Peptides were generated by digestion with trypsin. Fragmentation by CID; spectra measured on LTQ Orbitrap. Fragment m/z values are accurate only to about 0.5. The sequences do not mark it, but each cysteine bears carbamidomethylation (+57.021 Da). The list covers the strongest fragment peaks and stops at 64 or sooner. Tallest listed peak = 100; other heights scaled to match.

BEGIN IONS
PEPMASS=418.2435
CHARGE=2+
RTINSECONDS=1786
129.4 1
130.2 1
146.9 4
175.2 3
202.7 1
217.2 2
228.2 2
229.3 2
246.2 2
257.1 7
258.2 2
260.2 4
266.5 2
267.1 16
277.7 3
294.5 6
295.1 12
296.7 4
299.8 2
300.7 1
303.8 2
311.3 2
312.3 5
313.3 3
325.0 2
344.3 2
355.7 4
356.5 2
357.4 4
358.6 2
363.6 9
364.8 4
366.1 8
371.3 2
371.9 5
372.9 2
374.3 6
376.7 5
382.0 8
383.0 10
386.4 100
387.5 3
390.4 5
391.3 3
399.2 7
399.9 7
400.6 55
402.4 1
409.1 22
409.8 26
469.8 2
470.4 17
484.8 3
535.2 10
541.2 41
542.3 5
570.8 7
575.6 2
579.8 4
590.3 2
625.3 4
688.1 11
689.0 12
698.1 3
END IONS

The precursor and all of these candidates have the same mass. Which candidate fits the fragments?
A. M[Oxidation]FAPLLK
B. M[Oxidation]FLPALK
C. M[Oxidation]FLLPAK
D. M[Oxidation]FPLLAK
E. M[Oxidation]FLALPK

A, namely M[Oxidation]FAPLLK. The b and y ion matches total 10 for A, 7 for B, 6 for C, 6 for D and 7 for E.

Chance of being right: 99%
Peak assignments:
146.9	y1
260.2	y2
470.4	y4
541.2	y5
688.1	y6
295.1	b2
366.1	b3
267.1	a2
409.1	prec-H2O(2+)
542.3	y5 iso1